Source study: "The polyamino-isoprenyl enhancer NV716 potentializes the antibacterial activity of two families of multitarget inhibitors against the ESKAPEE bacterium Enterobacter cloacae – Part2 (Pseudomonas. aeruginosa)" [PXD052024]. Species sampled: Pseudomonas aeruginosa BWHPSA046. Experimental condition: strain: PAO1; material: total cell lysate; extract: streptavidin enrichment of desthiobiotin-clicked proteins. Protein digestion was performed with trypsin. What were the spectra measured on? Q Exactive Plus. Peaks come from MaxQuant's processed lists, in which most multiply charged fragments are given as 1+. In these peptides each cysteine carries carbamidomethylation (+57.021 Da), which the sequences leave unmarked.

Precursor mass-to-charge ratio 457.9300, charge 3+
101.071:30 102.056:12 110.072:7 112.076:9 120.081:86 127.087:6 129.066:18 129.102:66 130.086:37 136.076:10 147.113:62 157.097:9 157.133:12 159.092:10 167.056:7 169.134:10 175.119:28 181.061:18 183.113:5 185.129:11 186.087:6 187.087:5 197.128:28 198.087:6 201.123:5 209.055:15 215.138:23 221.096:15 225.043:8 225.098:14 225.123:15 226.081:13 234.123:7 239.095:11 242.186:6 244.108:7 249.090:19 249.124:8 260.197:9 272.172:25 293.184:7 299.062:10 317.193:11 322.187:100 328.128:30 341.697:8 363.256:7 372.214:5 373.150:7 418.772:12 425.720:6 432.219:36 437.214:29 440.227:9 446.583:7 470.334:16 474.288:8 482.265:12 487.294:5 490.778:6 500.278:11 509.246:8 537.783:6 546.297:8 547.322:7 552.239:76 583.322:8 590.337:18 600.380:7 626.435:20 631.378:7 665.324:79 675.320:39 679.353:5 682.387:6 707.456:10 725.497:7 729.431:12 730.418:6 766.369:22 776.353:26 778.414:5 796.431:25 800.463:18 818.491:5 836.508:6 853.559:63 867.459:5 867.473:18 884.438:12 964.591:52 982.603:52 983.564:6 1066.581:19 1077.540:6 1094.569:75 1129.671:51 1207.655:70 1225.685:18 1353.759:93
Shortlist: {"QNFEQVRPLLK": "99%"}
Mods: none; Molecular formula: C62H102N18O17; Monoisotopic mass: 1370.7670 Da; Error: +0.8 ppm; Matched intensity: 39%; Backbone bonds with an ion: 8 of 10; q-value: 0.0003; Measured neutral mass: 1370.768 Da
Interpreted peaks: y1 (147.11); y2 (260.20); y4 (470.33); y5 (626.44); y6 (725.50); y6^2 (363.26); y7 (853.56); y8 (982.60); y9 (1129.67); y1-H2O (129.10); y1-NH3 (130.09); y2-H2O (242.19); y7-NH3^2 (418.77); y8-H2O (964.59); b2-H2O (225.10); b2-NH3 (226.08); b3-NH3 (373.15); b7-H2O (884.44); b9-H2O (1094.57); b10-H2O (1207.66); a1 (101.07); imm(E) (102.06); imm(F) (120.08)